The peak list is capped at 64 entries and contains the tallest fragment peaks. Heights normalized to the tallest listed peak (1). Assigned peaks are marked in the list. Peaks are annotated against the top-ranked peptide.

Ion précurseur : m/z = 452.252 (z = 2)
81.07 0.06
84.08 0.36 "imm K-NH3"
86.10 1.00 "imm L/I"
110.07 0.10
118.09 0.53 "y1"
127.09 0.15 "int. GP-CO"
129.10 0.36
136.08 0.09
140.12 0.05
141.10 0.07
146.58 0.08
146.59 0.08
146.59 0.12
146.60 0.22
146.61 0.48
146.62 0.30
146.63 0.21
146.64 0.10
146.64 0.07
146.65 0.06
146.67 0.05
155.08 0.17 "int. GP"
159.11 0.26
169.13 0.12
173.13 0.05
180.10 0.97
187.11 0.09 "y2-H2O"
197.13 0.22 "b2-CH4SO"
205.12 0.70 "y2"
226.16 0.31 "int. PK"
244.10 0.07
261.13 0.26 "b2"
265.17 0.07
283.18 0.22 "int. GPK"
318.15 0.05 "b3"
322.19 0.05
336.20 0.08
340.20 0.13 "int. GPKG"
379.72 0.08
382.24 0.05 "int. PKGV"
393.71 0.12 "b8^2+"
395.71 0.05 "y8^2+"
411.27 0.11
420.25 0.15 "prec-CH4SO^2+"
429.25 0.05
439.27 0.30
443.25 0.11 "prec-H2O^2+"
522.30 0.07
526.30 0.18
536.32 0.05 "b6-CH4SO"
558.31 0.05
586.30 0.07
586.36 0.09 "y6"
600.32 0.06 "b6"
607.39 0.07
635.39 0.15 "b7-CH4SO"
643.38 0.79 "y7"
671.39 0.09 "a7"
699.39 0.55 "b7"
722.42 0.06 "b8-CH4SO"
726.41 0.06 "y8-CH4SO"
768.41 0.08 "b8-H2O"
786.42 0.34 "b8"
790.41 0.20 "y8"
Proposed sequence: LM[+15.9949]GPKGVSV
Reliability: near certain
Molecular formula: C39H70N10O12S
Bond coverage: 6 of 8
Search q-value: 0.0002
Protein's organism: Homo sapiens
Precursor neutral mass: 902.489 Da
Stretches of unproven order: P4-G6

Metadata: Biological source: Homo sapiens. Recorded for this sample: run type: fraction series; strain: SK-N-MC expressing HLA-A*02:01; material: cells; health: Ewing sarcoma; treatment: interferon gamma; dose: 100 IU/mL; time: 24 h; extract: HLA class I peptides (bb7.2 immunoprecipitation); fraction: 6. Digestion protocol: none (no protease). Instrument: Orbitrap Fusion (fragmentation by HCD).